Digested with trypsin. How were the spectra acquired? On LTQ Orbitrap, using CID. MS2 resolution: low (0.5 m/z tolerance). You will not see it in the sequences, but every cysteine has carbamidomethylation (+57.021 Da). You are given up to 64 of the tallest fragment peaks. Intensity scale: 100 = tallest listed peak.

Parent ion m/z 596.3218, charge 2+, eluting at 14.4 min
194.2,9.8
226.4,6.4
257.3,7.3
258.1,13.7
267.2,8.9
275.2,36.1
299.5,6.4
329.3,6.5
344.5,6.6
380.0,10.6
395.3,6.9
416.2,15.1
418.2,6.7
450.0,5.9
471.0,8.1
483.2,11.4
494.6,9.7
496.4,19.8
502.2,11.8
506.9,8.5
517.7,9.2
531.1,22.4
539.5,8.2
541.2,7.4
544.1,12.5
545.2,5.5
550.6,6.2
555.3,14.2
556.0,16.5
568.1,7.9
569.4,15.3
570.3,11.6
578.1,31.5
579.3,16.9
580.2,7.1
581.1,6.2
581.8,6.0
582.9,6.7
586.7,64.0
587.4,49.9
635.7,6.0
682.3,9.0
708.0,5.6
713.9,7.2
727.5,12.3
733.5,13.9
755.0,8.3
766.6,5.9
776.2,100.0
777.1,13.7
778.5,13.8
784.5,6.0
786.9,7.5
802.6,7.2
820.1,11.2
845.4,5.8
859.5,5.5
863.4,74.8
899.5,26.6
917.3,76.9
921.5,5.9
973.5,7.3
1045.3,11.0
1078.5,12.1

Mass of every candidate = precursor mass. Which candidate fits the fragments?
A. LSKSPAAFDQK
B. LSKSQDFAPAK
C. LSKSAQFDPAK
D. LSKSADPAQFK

Candidate A. Looking at matched b and y ions, we get 12 for A, 10 for B, 8 for C and 9 for D.

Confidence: almost certain, 99%
What each peak is: y(2)-NH3 at 258.1, y(2) at 275.2, b(3) at 329.3, b(4) at 416.2, precursor-H2O 2+ at 587.4, y(7) at 776.2, y(7) isotope at 777.1, b(8)-H2O at 784.5, y(8)-H2O at 845.4, y(8) at 863.4, b(9)-H2O at 899.5, b(9) at 917.3, y(9)-H2O at 973.5, y(10) at 1078.5